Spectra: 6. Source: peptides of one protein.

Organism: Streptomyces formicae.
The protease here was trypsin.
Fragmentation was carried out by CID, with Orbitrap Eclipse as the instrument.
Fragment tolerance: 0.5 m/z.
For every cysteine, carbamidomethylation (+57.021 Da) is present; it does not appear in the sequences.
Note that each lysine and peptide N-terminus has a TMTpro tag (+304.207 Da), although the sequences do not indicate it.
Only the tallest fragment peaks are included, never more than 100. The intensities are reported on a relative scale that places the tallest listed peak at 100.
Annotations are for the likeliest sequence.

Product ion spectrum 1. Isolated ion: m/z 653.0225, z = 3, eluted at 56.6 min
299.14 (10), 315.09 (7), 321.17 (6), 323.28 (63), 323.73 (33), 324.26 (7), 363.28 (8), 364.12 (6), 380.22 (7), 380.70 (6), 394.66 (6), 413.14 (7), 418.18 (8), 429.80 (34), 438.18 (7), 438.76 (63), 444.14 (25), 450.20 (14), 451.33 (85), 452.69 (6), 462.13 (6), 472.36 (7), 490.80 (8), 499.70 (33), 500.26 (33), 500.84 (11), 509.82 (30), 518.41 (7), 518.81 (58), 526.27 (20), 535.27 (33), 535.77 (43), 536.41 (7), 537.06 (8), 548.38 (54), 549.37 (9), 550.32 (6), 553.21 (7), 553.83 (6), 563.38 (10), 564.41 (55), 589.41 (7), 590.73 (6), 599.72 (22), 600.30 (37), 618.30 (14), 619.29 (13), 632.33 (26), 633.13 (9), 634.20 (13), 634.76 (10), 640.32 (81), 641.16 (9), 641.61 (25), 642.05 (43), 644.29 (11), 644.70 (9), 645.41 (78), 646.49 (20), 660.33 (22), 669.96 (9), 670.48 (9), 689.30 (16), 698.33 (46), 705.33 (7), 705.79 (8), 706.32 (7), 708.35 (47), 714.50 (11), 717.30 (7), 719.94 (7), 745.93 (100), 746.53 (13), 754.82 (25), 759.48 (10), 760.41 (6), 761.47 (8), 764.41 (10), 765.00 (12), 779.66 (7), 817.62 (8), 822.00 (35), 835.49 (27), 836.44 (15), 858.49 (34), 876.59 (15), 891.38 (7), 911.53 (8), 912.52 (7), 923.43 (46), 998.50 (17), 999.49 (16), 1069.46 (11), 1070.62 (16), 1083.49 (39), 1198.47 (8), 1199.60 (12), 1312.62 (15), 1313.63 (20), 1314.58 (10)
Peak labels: 323.28 y3^2, 380.22 y4^2, 418.18 b6^2, 451.33 y1, 490.80 b7-18^2, 499.70 b7^2, 526.27 b8-18^2, 535.77 b8^2, 548.38 y2, 549.37 y2+i, 564.41 b3, 600.30 b9^2, 645.41 y3, 646.49 y3+i, 705.33 b11^2, 759.48 y4, 760.41 y4+i, 764.41 b5, 835.49 b6, 836.44 b6+i, 998.50 b7, 1069.46 b8, 1198.47 b9, 1312.62 b10
First choice: SDGSIAYAENPPK, confident

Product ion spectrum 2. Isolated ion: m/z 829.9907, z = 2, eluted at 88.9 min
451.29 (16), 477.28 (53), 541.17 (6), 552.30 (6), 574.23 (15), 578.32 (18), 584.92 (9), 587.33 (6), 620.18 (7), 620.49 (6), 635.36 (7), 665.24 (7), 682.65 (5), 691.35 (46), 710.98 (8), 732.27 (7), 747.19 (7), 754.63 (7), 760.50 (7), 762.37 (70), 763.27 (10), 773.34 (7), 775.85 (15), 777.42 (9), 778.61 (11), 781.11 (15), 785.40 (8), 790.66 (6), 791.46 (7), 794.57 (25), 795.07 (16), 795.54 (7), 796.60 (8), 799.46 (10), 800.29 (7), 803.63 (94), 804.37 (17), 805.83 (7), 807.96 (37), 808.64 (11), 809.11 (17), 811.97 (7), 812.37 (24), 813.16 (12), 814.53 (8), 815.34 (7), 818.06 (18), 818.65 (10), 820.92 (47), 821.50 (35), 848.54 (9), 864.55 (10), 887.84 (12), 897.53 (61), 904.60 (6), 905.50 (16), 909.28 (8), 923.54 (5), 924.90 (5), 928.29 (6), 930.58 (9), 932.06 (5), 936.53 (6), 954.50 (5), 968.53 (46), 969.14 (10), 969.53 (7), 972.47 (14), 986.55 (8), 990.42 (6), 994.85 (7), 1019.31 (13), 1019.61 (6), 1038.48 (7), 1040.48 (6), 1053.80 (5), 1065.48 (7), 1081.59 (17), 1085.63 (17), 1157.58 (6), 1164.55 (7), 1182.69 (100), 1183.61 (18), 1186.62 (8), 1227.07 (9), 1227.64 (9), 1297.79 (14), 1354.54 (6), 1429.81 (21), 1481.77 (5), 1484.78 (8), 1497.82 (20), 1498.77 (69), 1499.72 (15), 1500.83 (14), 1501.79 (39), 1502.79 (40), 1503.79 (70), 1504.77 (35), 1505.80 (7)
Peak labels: 477.28 b2, 574.23 y5, 578.32 b3, 691.35 b4, 762.37 b5, 763.27 b5+i, 820.92 precursor-18^2, 897.53 y8, 954.50 b7-18, 968.53 y9, 972.47 b7, 1081.59 y10, 1085.63 b8, 1182.69 y11, 1183.61 y11+i, 1186.62 b9, 1297.79 y12, 1484.78 b12
First choice: GDTIAPLITALNR, confident

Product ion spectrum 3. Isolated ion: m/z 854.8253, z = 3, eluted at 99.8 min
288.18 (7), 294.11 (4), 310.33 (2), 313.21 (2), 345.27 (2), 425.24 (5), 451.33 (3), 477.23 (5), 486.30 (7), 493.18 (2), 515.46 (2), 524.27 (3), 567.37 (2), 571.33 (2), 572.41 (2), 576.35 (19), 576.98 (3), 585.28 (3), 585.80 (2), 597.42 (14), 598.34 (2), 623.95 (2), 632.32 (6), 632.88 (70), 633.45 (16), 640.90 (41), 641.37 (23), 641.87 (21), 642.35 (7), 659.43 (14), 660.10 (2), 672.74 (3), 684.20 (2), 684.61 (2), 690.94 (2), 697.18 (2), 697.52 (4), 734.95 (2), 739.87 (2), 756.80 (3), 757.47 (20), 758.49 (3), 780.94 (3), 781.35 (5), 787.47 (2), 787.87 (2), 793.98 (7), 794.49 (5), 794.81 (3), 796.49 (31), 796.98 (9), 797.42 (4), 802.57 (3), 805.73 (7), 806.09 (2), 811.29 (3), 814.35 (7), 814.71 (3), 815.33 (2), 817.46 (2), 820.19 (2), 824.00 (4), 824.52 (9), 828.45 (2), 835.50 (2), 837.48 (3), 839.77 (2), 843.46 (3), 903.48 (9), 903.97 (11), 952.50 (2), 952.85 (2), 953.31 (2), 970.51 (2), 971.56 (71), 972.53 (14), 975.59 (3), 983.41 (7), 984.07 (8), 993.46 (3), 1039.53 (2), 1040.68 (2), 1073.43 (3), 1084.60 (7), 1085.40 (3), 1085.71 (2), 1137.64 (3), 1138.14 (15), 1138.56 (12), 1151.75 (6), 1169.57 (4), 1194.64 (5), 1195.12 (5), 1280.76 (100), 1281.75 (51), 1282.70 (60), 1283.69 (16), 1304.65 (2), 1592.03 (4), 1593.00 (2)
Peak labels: 288.18 y2, 515.46 b2, 572.41 b3, 597.42 y5, 598.34 y5+i, 632.88 b10-18^2, 640.90 y11^2, 659.43 b4, 697.52 y12^2, 757.47 y6, 758.49 y6+i, 796.49 y14^2 or b13^2, 843.46 b6, 903.48 b15^2, 971.56 y8 or b7, 1084.60 y9, 1138.14 b19^2, 1151.75 b9-18, 1169.57 b9, 1280.76 y11, 1281.75 y11+i, 1282.70 b10, 1283.69 b10+i
First choice: PLGSPSQPTIPVLDVCPIVLR, confident

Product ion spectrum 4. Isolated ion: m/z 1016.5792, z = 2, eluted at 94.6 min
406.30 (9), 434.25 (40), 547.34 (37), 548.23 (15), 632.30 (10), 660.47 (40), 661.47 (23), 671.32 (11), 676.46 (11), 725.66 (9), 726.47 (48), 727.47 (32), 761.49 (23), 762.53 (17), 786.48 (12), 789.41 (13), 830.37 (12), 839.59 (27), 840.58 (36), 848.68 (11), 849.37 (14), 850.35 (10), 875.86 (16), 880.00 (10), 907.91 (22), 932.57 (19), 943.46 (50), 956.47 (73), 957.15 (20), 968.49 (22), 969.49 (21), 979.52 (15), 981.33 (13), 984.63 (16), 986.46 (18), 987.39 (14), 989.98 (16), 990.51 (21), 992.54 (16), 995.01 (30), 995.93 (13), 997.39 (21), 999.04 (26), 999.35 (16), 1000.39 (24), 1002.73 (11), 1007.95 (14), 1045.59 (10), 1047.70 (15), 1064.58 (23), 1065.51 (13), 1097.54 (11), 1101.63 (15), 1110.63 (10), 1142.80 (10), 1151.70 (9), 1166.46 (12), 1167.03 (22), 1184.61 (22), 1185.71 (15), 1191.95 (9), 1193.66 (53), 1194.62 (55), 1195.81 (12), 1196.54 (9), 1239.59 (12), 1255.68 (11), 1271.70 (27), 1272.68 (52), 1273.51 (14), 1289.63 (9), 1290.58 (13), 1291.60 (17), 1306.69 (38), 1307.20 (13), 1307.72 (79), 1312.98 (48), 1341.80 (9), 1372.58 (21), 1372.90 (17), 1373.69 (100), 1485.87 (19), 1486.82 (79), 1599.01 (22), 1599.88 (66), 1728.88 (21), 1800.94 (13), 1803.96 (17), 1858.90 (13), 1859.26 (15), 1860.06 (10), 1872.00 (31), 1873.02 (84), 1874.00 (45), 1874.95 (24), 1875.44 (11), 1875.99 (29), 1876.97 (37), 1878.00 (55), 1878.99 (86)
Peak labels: 406.30 a1, 434.25 b1, 547.34 b2, 548.23 b2+i, 660.47 b3, 726.47 y6, 761.49 b4, 839.59 y7, 968.49 y8, 1064.58 b7, 1065.51 b7+i, 1097.54 y9, 1184.61 y10, 1185.71 y10+i, 1193.66 b8, 1271.70 y11, 1306.69 b9, 1485.87 y13, 1599.01 y14, 1728.88 b13
First choice: ELLTSSEELPLLVER, confident

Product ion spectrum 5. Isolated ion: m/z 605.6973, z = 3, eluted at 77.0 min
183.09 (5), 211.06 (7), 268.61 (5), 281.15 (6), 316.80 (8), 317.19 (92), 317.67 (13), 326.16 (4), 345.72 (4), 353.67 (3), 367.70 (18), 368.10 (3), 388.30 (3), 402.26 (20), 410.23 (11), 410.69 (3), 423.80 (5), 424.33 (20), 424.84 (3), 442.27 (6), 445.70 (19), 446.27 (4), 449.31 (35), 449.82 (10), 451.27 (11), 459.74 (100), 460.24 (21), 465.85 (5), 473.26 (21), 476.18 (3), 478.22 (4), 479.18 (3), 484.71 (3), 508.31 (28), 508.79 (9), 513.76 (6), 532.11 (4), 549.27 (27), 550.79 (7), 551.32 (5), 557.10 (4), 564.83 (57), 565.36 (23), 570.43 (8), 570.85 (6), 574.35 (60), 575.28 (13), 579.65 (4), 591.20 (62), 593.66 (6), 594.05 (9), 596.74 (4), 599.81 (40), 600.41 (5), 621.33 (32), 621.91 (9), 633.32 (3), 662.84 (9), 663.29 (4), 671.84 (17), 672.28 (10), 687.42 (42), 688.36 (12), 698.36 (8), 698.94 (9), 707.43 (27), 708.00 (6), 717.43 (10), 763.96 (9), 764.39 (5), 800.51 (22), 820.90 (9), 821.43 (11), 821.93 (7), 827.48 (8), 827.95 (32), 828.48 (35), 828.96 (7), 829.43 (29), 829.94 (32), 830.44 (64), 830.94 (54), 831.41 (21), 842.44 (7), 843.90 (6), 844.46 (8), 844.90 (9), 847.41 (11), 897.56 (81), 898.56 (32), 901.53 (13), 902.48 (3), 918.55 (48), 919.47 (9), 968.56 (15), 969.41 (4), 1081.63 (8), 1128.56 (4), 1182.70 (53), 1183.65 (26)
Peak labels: 317.19 b3^2, 367.70 b4^2, 402.26 y3, 424.33 b5^2, 449.31 y8^2, 459.74 b6^2, 473.26 y4, 484.71 y9^2, 508.31 b7^2, 564.83 b8^2, 574.35 y5, 575.28 y5+i, 599.81 precursor-18^3, 621.33 b9^2, 633.32 b3, 671.84 b10^2, 687.42 y6, 688.36 y6+i, 707.43 b11^2, 717.43 b4-17, 763.96 b12^2, 800.51 y7, 821.43 b13^2, 830.44 b5-17, 847.41 b5, 897.56 y8, 898.56 y8+i, 901.53 b6-17, 902.48 b6-17+i, 918.55 b6, 919.47 b6+i, 968.56 y9, 969.41 y9+i, 1081.63 y10, 1182.70 y11, 1183.65 y11+i
First choice: RGDTIAPLITALNR, confident

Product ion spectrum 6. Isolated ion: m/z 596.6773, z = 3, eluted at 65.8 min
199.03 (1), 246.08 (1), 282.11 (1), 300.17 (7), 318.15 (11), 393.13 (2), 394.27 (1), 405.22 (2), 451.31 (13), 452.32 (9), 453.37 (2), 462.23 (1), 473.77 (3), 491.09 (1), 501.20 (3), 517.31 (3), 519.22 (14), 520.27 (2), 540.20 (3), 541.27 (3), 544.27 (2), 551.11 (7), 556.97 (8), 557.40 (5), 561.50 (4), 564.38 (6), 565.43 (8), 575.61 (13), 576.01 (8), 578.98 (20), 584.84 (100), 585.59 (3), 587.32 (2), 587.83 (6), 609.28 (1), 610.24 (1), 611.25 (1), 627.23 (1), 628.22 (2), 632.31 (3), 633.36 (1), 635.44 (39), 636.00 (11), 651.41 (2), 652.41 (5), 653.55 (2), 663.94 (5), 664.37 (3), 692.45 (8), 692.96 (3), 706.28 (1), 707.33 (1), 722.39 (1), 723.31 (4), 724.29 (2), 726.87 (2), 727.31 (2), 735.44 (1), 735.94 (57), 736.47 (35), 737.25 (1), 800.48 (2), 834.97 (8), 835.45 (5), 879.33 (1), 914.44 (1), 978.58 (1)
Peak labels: 300.17 y3-18, 318.15 y3, 405.22 y4, 473.77 b6^2, 519.22 y6, 520.27 y6+i, 578.98 b8^2, 632.31 y7, 633.36 y7+i, 635.44 y13^2 or b9^2, 663.94 b10^2, 735.94 b12^2, 834.97 b14^2
First choice: TLRPSSPLIGGSPTT, confident

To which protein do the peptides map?
Alpha-1,4-glucan:maltose-1-phosphate maltosyltransferase (glgE, A0A291QGE6).

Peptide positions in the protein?
PLGSPSQPTIPVLDVCPIVLR (2-22), ELLTSSEELPLLVER (181-195), SDGSIAYAENPPK (337-349), RGDTIAPLITALNR (542-555), GDTIAPLITALNR (543-555), TLRPSSPLIGGSPTT (673-687).

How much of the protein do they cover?
11% of the sequence (78 out of 687 residues).